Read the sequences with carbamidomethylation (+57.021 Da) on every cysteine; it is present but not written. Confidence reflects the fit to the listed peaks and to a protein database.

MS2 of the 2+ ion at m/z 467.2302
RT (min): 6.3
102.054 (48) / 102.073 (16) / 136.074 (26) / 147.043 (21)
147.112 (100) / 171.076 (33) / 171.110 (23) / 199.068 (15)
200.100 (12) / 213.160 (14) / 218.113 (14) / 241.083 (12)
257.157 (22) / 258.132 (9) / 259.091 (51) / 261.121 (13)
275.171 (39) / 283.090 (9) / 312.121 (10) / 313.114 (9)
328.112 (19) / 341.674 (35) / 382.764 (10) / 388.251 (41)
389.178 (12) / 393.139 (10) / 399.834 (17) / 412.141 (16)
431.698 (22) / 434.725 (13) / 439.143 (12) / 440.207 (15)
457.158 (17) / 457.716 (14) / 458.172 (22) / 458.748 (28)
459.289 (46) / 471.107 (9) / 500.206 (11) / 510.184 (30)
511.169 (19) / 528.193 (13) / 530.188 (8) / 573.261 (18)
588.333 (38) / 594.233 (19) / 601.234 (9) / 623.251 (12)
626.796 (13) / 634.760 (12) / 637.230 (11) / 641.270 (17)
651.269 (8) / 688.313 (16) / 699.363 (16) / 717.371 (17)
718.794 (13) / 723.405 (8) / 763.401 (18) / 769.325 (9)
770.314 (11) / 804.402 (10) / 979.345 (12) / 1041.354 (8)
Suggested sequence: ESEEALQK
Posterior probability: 99%
Mods: none
Formula: C38H64N10O17
Mass error: +0.8 ppm
Intensity explained: 39%
Bond coverage: 7 of 7
Peak identities:
a1	102.054
y1	147.112
b2-H2O	199.068
y2-H2O	257.157
y2	275.171
b3-H2O	328.112
y3	388.251
b4-H2O	457.158
y4	459.289
b5-H2O	528.193
y5	588.333
b6-H2O	641.270
y6-H2O	699.363
y6	717.371
b7-H2O	769.325
b7-NH3	770.314
y7	804.402

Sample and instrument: The sample was taken from Homo sapiens. Recorded for this sample: strain: HepaRG; material: differentiated HepaRG cells. The proteins were cleaved with trypsin. Run on 6550 iFunnel Q-TOF LC/MS.